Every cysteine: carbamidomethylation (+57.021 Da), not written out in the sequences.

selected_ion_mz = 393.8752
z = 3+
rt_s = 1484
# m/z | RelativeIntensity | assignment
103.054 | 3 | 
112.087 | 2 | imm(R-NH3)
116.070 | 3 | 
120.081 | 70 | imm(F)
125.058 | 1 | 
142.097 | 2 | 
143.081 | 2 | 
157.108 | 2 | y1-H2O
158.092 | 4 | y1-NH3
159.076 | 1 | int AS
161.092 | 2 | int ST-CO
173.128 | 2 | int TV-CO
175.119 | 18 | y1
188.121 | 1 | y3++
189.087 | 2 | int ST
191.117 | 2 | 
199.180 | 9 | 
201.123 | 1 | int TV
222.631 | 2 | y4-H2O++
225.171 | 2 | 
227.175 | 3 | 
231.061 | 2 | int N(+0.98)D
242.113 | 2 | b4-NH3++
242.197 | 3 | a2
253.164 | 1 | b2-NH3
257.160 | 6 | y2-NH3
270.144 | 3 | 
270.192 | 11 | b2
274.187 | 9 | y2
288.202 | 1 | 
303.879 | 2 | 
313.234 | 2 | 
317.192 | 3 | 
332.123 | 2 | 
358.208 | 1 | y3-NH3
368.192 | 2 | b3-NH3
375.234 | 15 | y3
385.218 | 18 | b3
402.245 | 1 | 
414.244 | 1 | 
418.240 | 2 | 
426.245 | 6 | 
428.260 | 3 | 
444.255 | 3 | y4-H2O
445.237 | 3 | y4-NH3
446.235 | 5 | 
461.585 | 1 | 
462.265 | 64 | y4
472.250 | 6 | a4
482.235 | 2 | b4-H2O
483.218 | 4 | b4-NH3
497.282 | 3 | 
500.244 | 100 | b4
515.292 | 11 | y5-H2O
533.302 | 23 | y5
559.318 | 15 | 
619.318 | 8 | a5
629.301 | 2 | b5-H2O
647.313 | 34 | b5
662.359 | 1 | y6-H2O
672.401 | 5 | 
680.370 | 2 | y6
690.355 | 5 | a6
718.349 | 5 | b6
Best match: RLN(+0.98)DFASTVR [90%]
PTMs: deamidation on N3
Chemical formula: C50H82N16O17
Calculated mass: 1178.6044 Da
Cleavages seen: 8 of 9
Protein's organism: Homo sapiens
Neutral mass: 1178.604 Da

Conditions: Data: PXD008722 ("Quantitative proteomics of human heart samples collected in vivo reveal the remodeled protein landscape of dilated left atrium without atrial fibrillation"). The biological material was derived from Homo sapiens. Experimental condition: material: right atrium biopsy; clinical group: mitral valve regurgitation; fraction: 3. The protein sample was treated with trypsin for digestion. Instrument = Q Exactive; fragmentation = HCD.